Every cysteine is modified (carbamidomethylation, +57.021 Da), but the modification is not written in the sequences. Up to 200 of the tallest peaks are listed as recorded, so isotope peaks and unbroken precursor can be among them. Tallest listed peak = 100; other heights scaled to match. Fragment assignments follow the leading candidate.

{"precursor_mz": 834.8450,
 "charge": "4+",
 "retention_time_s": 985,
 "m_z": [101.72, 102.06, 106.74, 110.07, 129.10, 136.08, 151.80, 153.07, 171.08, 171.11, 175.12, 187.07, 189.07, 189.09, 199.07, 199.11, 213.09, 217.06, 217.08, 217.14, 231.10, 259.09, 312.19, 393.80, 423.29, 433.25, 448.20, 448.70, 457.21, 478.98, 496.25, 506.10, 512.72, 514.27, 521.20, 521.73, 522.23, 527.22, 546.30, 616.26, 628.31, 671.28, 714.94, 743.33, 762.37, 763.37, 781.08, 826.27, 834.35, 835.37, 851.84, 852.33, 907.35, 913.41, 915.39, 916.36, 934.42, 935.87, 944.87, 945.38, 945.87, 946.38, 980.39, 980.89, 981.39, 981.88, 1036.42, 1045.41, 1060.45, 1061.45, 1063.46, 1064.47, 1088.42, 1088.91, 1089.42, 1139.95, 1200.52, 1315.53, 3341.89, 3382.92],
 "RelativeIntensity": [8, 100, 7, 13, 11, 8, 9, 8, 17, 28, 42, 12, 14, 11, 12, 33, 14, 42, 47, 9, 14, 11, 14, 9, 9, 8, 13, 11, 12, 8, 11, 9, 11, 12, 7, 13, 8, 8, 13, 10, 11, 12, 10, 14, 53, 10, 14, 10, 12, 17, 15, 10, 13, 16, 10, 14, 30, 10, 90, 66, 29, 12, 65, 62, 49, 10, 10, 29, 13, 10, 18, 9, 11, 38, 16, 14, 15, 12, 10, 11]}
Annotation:
102.06  imm(E)
944.87  y16++
945.38  y16++ isotope
980.39  y17++
980.89  y17++ isotope
762.37  y6+
981.39  y17++ 2nd isotope
217.08  int SE
175.12  y1+
199.11  b2+
934.42  y8+
171.11  a2+
1063.46  y9+
171.08  int ST-H2O
913.41  b9-H2O+
1200.52  y10+
851.84  y14++
743.33  b7+
312.19  b3+
231.10  int TE
213.09  int TE-H2O
916.36  y15++
110.07  imm(H)
907.35  y15-H2O++
546.30  y4+
1060.45  b10+
199.07  int SE-H2O
187.07  int GE
514.27  b5+
1315.53  y11+
1088.42  y19++
189.09  int ST
259.09  int EE
628.31  b6+
1061.45  b10+ isotope
935.87  y16-H2O++
981.88  y17++ 3rd isotope
763.37  y6+ isotope
Best match: TPLMANDSTETSEAGEEEEDHEGDSENKER
Certainty: 0.99
Theoretical neutral mass: 3335.3492 Da
Backbone bonds with an ion: 18 of 29

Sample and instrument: The sample originates from Homo sapiens. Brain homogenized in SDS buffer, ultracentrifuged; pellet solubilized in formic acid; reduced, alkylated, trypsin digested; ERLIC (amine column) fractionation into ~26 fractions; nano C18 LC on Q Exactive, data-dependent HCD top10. Sample details: run type: fraction series; material: post-mortem brain tissue; clinical group: dementia; fraction: ERLIC fraction 19. Fragmentation | HCD.